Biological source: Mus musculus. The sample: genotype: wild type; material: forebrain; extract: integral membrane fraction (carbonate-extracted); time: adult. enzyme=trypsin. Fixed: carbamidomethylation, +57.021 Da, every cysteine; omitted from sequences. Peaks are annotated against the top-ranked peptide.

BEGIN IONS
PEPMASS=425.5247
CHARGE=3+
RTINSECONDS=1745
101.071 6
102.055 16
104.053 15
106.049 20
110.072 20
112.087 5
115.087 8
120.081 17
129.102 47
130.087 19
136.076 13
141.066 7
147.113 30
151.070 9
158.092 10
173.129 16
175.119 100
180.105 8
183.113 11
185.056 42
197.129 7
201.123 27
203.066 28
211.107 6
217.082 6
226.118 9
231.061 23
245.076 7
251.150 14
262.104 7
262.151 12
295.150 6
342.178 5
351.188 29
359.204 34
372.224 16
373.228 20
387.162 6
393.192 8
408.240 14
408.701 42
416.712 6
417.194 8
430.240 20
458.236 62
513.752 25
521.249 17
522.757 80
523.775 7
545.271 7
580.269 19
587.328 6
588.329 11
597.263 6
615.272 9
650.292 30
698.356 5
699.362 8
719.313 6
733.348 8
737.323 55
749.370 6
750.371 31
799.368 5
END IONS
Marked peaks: {"175.119": "y1+ +R", "262.151": "y2+ +S", "359.204": "y3+ +P", "180.105": "y3++", "430.240": "y4+ +A", "545.271": "y5+ +D", "351.188": "y6++ +R", "408.701": "y7++ +D", "458.236": "y8++ +V", "522.757": "y9++ +E", "580.269": "y10++ +D", "231.061": "b2+ +DD", "158.092": "y1-NH3+", "342.178": "y3-NH3+", "799.368": "y7-NH3+", "513.752": "y9-H2O++", "203.066": "a2+", "217.082": "internal DE-CO", "245.076": "internal DE", "387.162": "internal DRD", "102.055": "immonium E", "112.087": "immonium R-NH3"}
Candidate sequences: {"DDEVDRDAPSR": 0.99}
PTMs: none
Formula: C49H79N17O23
Matched intensity: 47%
Bond coverage: 10 of 10
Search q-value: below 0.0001
Protein: Inositol 1,4,5-trisphosphate-gated calcium channel ITPR1 (Itpr1, P11881)
Protein's organism: Mus musculus
Order not shown by the fragments: none